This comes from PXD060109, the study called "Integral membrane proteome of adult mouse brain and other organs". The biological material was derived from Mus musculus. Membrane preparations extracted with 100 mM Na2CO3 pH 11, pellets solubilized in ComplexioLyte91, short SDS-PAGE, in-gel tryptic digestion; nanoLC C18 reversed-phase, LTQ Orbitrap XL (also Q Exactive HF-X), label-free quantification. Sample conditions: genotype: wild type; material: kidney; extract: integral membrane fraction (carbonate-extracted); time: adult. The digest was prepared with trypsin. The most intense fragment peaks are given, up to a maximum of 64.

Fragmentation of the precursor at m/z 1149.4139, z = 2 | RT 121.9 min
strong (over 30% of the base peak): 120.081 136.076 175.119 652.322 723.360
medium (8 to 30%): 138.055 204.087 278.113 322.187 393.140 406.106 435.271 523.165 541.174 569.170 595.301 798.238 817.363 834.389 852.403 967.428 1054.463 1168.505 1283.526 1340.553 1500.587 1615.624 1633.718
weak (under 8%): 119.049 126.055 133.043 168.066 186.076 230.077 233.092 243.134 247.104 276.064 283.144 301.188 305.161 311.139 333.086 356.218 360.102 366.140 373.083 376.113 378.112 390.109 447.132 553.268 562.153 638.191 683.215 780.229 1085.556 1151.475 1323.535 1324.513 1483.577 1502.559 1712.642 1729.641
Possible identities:
1. C(+39.99)DFYNDC(+57.02)GDNSDEAGC(+57.02)LFR - 70%
Neutral mass: 2296.813 Da
Fragment matches: y1 at 175.119, y2 at 322.187, y3 at 435.271, y4 at 595.301, y5 at 652.322, y6 at 723.360, y7 at 852.403, y8 at 967.428, y9 at 1054.463, y10 at 1168.505, y11 at 1283.526, y12 at 1340.553, y13 at 1500.587, y14 at 1615.624, y15 at 1729.641, b3 at 406.106, b4 at 569.170, b5 at 683.215, b6 at 798.238, y2-NH3 at 305.161, y7-H2O at 834.389, y10-NH3 at 1151.475, y12-NH3 at 1323.535, b6-H2O at 780.229, a3 at 378.112, a4 at 541.174, int. ND at 230.077, int. DC(+57.02) at 276.064, int. YN at 278.113, int. FY-CO at 283.144, int. FY at 311.139, int. DC(+57.02)G at 333.086, int. NDC(+57.02) at 390.109, int. YND at 393.140, int. NDC(+57.02)G at 447.132, F immonium at 120.081, C(cam) immonium at 133.043, Y immonium at 136.076